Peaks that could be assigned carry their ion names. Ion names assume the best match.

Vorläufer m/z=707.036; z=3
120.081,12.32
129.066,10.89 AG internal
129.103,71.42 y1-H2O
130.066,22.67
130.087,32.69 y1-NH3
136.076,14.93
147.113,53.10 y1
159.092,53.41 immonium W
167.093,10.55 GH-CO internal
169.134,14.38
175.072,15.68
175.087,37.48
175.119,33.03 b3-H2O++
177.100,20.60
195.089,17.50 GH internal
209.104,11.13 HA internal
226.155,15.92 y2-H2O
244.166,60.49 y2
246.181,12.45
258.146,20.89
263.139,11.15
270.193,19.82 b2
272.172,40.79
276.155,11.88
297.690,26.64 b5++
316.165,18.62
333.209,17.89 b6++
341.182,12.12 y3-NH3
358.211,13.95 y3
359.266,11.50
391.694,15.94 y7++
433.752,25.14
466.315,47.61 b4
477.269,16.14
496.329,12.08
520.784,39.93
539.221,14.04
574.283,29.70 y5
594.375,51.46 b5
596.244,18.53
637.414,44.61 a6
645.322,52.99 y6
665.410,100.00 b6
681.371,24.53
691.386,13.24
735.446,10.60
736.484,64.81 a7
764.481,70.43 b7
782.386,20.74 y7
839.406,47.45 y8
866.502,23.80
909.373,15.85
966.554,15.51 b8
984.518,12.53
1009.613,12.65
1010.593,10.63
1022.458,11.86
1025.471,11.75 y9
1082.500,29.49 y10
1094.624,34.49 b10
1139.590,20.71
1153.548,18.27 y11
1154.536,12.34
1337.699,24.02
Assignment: RIPVQAVW[+15.9949]AGWGHASENPK
Confidence: high, 90%
Molecular formula: C96H143N29O26
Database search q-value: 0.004
Order taken from the database: R1-I2, P3-V4, S15-E16

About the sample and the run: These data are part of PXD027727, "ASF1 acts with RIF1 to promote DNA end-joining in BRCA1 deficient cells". The sample material stems from Homo sapiens. Sample conditions: strain: HEK293T; material: cells; genotype: SFB tag knock-in at endogenous RIF1 N-terminus; treatment: bait: SFB-RIF1; extract: soluble fraction, tandem affinity purification. Proteins were cut into peptides with trypsin. Fragmentation by HCD; spectra measured on Q Exactive HF.